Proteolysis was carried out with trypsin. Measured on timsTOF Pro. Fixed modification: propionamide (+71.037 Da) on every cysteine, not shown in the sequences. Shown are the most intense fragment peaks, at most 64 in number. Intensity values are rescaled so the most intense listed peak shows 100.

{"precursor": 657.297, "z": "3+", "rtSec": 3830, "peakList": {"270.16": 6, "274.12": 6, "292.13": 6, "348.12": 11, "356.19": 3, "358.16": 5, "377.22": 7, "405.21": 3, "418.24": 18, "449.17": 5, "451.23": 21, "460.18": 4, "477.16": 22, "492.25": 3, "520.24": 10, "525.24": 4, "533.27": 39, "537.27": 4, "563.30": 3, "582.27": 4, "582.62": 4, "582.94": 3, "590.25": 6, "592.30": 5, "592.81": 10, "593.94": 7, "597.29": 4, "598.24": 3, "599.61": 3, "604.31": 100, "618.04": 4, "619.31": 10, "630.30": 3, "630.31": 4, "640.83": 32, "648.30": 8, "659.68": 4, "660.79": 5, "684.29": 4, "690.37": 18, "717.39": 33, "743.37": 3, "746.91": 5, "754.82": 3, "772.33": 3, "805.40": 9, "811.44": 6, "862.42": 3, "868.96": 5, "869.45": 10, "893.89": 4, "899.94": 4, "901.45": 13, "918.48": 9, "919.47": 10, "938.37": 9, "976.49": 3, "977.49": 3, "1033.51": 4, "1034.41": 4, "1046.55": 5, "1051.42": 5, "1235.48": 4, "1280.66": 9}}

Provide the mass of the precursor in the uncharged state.
1968.869 Da, from (m/z − 1.00728) × 3.

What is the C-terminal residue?
Residue: arginine (R).

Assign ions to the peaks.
{"b3-H2O": 274.12, "b3": 292.13, "a4": 377.22, "b4": 405.21, "y4": 418.24, "y8-H2O++": 451.23, "a5": 492.25, "b5": 520.24, "y5": 533.27, "y6": 604.31, "b6-H2O": 630.30, "b6": 648.30, "y7": 717.39, "y8-H2O": 901.45, "y8": 919.47, "y9": 976.49, "y9 iso1": 977.49, "y10": 1033.51, "b10": 1051.42, "b11-H2O": 1235.48}

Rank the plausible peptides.
FSGLDQCDGGW[Oxidation]LADGSVR
Estimated confidence: high, 90%
Other candidates: none found

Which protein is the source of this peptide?
Hyaluronan and proteoglycan link protein 2 (HAPLN2, Q9GZV7), residues 284 to 301.